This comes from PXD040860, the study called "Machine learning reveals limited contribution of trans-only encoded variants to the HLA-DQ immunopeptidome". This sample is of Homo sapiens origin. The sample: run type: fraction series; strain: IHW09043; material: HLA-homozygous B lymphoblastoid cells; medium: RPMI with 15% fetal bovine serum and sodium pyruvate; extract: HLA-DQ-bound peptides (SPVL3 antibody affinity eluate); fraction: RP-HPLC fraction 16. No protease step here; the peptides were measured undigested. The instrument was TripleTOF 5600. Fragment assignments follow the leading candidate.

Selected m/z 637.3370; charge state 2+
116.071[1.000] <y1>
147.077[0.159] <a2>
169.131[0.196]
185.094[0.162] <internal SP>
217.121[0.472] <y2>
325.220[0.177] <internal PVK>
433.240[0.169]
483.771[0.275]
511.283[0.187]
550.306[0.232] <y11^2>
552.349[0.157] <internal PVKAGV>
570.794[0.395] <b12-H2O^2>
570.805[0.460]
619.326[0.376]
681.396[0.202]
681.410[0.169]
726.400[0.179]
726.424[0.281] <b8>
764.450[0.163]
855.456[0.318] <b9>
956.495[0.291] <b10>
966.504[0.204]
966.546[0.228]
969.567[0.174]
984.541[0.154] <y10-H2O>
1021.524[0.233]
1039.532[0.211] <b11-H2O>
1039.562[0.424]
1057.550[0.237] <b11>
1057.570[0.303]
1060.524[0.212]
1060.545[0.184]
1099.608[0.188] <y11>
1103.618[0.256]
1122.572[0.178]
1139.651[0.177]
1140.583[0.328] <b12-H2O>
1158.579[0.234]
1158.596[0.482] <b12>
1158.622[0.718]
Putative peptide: SSPVKAGVETTTP (0.99)
Modifications: none; Elemental formula: C54H92N14O21; Calculated mass: 1272.6561 Da; Explained intensity: 47%; Order taken from the database: P3-V8